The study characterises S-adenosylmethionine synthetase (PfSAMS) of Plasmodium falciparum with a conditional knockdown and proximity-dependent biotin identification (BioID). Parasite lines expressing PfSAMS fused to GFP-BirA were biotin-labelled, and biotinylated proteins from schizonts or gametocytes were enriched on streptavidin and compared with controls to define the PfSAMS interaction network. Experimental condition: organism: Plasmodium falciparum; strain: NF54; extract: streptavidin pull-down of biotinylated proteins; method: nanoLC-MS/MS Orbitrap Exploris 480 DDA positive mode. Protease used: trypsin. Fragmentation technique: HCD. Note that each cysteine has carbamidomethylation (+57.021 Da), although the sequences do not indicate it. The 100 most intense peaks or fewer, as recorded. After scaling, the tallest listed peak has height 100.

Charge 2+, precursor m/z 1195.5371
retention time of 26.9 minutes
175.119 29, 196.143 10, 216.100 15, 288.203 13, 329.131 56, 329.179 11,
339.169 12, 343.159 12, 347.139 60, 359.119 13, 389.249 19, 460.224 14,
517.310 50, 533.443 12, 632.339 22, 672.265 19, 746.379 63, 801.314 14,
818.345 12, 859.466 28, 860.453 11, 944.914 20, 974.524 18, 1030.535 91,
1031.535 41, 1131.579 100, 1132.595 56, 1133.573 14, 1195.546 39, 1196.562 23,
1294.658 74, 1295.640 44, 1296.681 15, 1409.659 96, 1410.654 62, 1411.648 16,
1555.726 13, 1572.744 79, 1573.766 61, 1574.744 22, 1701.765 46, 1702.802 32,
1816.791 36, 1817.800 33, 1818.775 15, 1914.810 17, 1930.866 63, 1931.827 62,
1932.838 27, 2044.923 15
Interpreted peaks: y1 175.12, y2 288.20, y3 389.25, y4 517.31, y5 632.34, y6 746.38, y7 859.47, y9 1030.54, y10 1131.58, y11 1294.66, y12 1409.66, y13 1572.74, y14 1701.77, y15 1816.79, y16 1930.87, b3 347.14, b4 460.22, b7 818.35, y13-17 1555.73, b3-18 329.13, b6-17 672.27, b7-17 801.31, internal-SQ 216.10, internal-NDE 359.12, y9 isotope 1031.54, y12 isotope 1410.65, y12 2nd isotope 1411.65, y15 isotope 1817.80
Call: MSQINDEYDYTGNINDQTIR
Chance of being right: 0.99
PTMs: none
Chemical formula: C99H152N28O39S
Calculated monoisotopic mass: 2389.0492 Da
Explained intensity: 68%
Precursor neutral mass: 2389.060 Da
Residues whose order the peaks leave open: M1-Q3, G12-N13